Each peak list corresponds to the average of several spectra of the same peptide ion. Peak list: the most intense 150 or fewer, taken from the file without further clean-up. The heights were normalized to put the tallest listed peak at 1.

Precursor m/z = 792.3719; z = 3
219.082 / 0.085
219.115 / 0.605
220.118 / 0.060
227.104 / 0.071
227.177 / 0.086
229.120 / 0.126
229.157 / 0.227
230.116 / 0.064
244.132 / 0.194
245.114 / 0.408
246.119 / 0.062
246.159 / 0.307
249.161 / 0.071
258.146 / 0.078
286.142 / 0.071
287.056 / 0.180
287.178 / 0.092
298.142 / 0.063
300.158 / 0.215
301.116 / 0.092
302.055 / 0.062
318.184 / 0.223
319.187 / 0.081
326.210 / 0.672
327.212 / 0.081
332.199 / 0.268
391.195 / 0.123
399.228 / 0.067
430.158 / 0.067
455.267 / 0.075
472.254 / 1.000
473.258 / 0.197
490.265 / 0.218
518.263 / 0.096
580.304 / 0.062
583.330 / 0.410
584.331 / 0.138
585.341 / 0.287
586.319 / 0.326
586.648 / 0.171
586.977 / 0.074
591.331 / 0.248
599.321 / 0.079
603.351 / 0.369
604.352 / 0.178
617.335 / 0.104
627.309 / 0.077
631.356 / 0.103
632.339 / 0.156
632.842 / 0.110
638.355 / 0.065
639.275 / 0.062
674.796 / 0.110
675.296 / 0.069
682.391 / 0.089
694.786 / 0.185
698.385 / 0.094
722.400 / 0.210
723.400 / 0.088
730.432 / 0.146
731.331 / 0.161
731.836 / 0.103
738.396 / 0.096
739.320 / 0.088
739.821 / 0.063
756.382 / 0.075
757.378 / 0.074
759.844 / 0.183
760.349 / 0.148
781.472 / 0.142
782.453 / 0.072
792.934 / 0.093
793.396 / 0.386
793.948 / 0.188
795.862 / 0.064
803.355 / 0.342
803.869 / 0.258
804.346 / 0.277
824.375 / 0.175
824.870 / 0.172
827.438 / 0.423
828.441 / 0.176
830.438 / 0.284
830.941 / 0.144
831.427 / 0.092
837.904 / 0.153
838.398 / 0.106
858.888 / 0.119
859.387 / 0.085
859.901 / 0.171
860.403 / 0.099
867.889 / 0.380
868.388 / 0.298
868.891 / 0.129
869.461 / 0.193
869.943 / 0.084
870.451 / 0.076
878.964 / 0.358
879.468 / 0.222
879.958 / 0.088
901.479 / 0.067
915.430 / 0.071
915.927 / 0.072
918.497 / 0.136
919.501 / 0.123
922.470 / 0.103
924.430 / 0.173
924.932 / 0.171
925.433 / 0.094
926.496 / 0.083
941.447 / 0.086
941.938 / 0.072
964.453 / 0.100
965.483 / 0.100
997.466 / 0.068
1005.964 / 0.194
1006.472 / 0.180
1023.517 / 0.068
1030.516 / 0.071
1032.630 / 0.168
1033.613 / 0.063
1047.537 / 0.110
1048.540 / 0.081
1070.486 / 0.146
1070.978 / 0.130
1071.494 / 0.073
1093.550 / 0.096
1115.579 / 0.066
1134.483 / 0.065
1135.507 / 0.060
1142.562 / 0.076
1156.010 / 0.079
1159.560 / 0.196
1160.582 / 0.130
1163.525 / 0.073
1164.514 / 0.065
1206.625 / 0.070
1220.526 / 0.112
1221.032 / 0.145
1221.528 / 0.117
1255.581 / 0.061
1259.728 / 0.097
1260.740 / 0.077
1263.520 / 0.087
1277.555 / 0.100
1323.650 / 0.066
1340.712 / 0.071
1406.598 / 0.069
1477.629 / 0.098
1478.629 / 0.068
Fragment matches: y4-H2O+ = 472.254; y5+ = 603.351; y5-NH3+ = 586.319; y5-H2O+ = 585.341; b3+ = 318.184; y4+ = 490.265; y4-H2O+ isotope = 473.258; y5+ isotope = 604.352; y8+ = 918.497; y8+ isotope = 919.501; y3+ = 391.195; y9+ = 1047.537; y9+ isotope = 1048.540; b3+ isotope = 319.187; y15++ isotope = 915.927; y15++ = 915.430; y9-NH3+ = 1030.516; y8-NH3+ = 901.479
Top hit: VAFMPWN[Deamidated]GYNFEDSILVSER
Certainty: 0.80
Runners-up: VAFMPWNGYN[Deamidated]FEDSILVSER - 0.10
Source protein: DNA-directed RNA polymerase subunit beta (rpoB, P0A8V2); Position in protein: 802-821

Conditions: The sample derives from Escherichia coli. Fragmentation used: HCD.